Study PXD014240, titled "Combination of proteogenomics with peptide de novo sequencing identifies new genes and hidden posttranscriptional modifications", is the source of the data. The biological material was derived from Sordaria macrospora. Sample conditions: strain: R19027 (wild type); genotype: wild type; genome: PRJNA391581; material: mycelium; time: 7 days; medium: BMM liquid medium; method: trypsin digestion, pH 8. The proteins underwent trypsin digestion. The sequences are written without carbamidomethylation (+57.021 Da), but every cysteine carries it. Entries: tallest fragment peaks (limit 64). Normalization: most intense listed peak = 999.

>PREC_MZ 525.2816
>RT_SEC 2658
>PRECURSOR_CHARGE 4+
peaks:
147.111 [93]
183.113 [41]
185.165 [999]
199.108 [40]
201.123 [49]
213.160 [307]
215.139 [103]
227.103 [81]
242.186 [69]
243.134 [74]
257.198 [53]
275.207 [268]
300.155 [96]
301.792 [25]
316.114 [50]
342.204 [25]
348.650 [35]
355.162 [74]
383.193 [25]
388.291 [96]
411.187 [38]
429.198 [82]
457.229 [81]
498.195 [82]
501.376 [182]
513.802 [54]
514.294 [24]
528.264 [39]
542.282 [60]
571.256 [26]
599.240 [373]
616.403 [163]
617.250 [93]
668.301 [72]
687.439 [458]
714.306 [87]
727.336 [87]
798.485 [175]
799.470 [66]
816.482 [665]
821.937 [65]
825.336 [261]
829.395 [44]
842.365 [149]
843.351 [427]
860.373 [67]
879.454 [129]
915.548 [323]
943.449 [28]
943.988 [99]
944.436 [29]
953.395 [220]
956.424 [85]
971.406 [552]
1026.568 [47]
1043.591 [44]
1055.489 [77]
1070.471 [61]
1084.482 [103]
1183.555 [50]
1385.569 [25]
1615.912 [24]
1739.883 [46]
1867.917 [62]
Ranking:
1. VIEDDRTPEQVEADLIKK (secure, 99%)
Modified residues: none; Formula: C90H152N24O33; Calculated monoisotopic mass: 2097.0954 Da; Share of listed intensity explained: 55%; Protein match: Tricalbin (SMACR_02980, A0A8S8ZX74); Taxon: Sordaria macrospora; Measured neutral mass: 2097.097 Da
Peaks accounted for:
m/z 147.111: y1
m/z 275.207: y2
m/z 388.291: y3
m/z 501.376: y4
m/z 616.403: y5
m/z 687.439: y6
m/z 816.482: y7
m/z 915.548: y8
m/z 213.160: b2
m/z 342.204: b3
m/z 457.229: b4
m/z 829.395: b7
m/z 1055.489: b9
m/z 1183.555: b10
m/z 257.198: y2-H2O
m/z 513.802: y9-NH3 2+
m/z 1739.883: y15-NH3
m/z 1867.917: y16-H2O
m/z 185.165: a2
m/z 199.108: TP internal
m/z 215.139: IE-CO internal
m/z 227.103: PE internal
m/z 242.186: IK internal
m/z 243.134: IE internal
m/z 300.155: VEA internal
m/z 316.114: EAD internal
m/z 355.162: PEQ internal
m/z 429.198: EADL internal